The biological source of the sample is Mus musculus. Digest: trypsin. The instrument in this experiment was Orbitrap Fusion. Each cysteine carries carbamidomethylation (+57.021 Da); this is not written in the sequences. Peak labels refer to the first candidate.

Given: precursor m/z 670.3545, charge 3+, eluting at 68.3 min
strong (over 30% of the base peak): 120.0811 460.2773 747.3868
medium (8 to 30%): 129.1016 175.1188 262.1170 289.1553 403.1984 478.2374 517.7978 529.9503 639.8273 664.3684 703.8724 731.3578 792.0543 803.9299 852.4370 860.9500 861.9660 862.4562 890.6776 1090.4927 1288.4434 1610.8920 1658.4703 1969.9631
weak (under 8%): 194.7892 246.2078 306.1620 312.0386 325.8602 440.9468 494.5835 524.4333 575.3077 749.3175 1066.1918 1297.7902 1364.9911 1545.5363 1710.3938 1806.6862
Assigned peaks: 120.0811 (F immonium) | 175.1188 (y1) | 262.1170 (int FN) | 289.1553 (b2) | 403.1984 (b3) | 460.2773 (y7++) | 517.7978 (y8++) | 575.3077 (y9++) | 639.8273 (y10++) | 664.3684 (y5) | 703.8724 (y11++) | 747.3868 (y12++) | 803.9299 (y13++) | 852.4370 (y14-NH3++) | 860.9500 (y14++) | 1090.4927 (b9)
Suggested sequence: (fo)-LFNLSKEDDVRQYVVR 85%
Error: +1.9 ppm
Explained intensity: 69%
Backbone bonds with an ion: 10 of 15
From protein: Small ribosomal subunit protein eS6 (Rps6, P62754)